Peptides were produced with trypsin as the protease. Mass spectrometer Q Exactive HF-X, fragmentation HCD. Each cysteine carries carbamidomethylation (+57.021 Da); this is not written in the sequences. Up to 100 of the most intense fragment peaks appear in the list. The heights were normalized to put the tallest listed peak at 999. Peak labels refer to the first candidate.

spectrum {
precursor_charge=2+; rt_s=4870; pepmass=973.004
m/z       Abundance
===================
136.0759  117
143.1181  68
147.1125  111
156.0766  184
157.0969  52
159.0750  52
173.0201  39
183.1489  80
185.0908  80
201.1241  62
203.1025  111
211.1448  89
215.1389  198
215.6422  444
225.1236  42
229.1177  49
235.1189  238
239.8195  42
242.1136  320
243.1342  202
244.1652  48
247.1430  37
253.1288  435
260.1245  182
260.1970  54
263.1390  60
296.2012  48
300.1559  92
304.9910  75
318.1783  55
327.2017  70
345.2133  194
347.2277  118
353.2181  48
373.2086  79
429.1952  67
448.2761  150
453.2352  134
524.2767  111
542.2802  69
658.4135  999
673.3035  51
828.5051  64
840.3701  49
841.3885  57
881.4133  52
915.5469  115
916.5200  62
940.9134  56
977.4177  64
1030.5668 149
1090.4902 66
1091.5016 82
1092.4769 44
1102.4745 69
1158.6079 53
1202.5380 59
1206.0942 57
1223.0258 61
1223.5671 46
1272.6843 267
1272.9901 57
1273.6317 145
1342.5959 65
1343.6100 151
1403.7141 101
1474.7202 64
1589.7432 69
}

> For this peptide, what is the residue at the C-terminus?
Lysine [K].

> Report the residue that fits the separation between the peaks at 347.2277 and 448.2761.
The distance between the peaks is 101.0484, which fits the residue mass of threonine (T), 101.0477.

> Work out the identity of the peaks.
147.1125 y1 +K, 260.1970 y2 +L, 347.2277 y3 +S, 448.2761 y4 +T, 658.4135 y6 +PL, 828.5051 y8 +GI, 915.5469 y9 +S, 1030.5668 y10 +D, 1272.6843 y12 +NQ, 1403.7141 y13 +M, 243.1342 b2 +EL, 542.2802 b5 +LDA, 225.1236 b2-H2O, 453.2352 b4-H2O, 524.2767 b5-H2O, 215.1389 a2, 300.1559 internal-LDA

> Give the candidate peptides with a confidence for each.
ELLDAMNQDSGIPLTSLK - near certain